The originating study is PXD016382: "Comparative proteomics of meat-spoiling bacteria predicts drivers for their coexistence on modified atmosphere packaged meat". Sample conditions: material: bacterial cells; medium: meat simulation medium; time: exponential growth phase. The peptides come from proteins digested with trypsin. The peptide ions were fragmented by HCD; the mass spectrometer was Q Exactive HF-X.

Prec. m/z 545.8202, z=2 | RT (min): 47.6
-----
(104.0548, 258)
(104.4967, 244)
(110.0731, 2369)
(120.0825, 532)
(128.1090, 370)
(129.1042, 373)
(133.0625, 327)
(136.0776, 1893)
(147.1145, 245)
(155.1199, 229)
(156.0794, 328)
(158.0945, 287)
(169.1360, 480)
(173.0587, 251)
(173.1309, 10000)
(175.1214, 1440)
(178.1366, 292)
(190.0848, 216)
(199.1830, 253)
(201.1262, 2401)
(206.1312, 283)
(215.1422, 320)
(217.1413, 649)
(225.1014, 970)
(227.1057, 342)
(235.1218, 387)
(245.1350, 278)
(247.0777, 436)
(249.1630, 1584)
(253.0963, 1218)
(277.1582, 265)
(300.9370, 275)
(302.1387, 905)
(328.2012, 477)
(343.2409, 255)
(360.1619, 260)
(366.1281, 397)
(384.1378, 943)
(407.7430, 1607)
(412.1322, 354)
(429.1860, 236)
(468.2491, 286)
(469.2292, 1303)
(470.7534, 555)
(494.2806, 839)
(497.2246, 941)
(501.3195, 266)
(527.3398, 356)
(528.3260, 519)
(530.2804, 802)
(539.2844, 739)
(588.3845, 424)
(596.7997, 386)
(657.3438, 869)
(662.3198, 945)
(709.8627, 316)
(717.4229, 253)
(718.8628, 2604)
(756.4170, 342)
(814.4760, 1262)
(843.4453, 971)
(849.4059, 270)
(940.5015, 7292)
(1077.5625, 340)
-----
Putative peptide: YLPEIQLSK (good)
Modified residues: none
Molecular formula: C51H83N11O15
Monoisotopic mass: 1089.6070 Da
Source protein: Glycerol-3-phosphate dehydrogenase [NAD(P)+] (gpsA, A0AAW8RBW7)
Residues: 50-58
Fragment annotation: 129.1042 is y1-H2O, 136.0776 is imm Y, 147.1145 is y1, 249.1630 is a2, 277.1582 is b2, 407.7430 is y7²⁺, 588.3845 is y5, 717.4229 is y6, 814.4760 is y7